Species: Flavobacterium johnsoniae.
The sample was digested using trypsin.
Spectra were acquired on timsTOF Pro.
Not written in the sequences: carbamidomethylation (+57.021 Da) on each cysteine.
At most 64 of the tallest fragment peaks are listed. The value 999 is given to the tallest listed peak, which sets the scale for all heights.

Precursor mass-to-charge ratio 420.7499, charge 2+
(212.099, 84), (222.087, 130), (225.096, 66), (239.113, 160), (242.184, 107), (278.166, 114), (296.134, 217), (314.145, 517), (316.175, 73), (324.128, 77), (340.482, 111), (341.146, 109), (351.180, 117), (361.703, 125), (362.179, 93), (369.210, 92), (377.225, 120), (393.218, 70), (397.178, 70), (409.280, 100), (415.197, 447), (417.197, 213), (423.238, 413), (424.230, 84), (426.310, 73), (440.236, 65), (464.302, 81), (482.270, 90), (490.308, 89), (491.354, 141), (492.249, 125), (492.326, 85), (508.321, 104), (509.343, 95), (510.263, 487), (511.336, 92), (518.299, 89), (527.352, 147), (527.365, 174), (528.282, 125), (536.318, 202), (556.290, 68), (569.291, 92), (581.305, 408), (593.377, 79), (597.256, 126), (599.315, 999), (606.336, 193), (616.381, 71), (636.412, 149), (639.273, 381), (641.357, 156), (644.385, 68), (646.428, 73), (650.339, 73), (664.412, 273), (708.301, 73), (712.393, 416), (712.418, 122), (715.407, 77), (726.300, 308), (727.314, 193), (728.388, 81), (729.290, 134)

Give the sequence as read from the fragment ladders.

The precursor ion at m/z 420.7499 carries charge 2+, so its neutral mass is 839.485 Da.

y-ion series, C-terminus onward, starting at 19.018 (water plus a proton):
y(n) 314.145: +295.127 = residues not identified by this step
y(n) 415.197: +101.052 = T
y(n) 528.282: +113.085 = L/I
y(n) 599.315: +71.033 = A
y(n) 712.393: +113.078 = L/I
Going from the last y ion to the whole peptide (MH+): 128.10 = K

Stepping through the b ions from the N-terminus, beginning from a proton (1.007):
b2 242.184: +241.177 = a gap, perhaps K + L/I
b4 426.310: +184.126 = a gap, perhaps A + L/I
b5 527.352: +101.042 = T
b6 664.412: +137.060 = H
Subtracting water and the last b ion from MH+: 158.07 = a gap, perhaps A + S, or G + T

Together the steps give KLALTH<158.07>, with each open stretch written as its mass. Each L may be isoleucine.

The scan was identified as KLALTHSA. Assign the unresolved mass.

158.07 Da is SA, whose residues add up to 158.069.
Whole peptide: calculated 839.487 Da, measured 839.485.

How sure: 0.99
Interpreted peaks:
225.096 → internal-HS
239.113 → internal-TH
242.184 → b2
296.134 → y3-H2O
314.145 → y3
397.178 → y4-H2O
409.280 → b4-NH3
415.197 → y4
423.238 → internal-ALTH
426.310 → b4
509.343 → b5-H2O
510.263 → y5-H2O
527.352 → b5
528.282 → y5
581.305 → y6-H2O
599.315 → y6
664.412 → b6
712.393 → y7